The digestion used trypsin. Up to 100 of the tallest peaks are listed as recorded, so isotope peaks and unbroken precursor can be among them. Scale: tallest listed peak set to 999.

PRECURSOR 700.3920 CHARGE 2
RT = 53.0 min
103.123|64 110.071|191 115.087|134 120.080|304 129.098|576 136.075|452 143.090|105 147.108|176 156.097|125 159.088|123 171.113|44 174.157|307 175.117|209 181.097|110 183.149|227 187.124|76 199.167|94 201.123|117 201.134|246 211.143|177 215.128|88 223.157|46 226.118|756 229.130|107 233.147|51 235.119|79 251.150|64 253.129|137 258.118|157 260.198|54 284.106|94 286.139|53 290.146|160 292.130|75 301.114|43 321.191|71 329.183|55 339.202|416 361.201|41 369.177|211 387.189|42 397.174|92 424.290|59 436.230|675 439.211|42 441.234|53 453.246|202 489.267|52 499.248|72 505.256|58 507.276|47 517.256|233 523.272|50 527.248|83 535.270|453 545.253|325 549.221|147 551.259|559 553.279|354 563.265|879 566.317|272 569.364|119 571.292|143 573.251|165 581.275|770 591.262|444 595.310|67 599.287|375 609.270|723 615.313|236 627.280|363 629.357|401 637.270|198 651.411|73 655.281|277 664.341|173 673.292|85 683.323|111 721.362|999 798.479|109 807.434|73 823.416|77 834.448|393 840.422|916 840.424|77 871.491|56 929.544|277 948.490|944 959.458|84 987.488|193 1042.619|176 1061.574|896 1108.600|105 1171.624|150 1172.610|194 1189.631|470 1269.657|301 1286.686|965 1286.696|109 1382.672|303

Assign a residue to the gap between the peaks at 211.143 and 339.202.
The observed gap, 128.059, agrees with the residue mass of glutamine (Q), 128.059.

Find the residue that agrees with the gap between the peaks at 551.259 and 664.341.
It works out to 113.082, which fits leucine or isoleucine (L/I) (residue mass 113.084).

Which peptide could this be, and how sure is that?
IPQINIGIN(+0.98)GFGR (near certain)

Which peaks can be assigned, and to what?
120.080 = imm F; 175.117 = y1; 183.149 = a2; 211.143 = b2; 286.139 = int GIN(+0.98); 321.191 = b3-H2O; 339.202 = b3; 361.201 = y3-H2O; 436.230 = y4; 453.246 = int PQIN; 551.259 = y5; 664.341 = y6; 721.362 = y7; 834.448 = y8; 948.490 = y9; 1061.574 = y10; 1172.610 = y11-NH3; 1189.631 = y11; 1269.657 = y12-NH3; 1286.686 = y12

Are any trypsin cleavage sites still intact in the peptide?
Missed sites: 0.

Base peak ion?
m/z 721.362: y7, the last 7 residues (GINGFGR), charge 1+.

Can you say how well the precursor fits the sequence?
The mass error is +5.4 ppm, as the calculated m/z is 700.3883.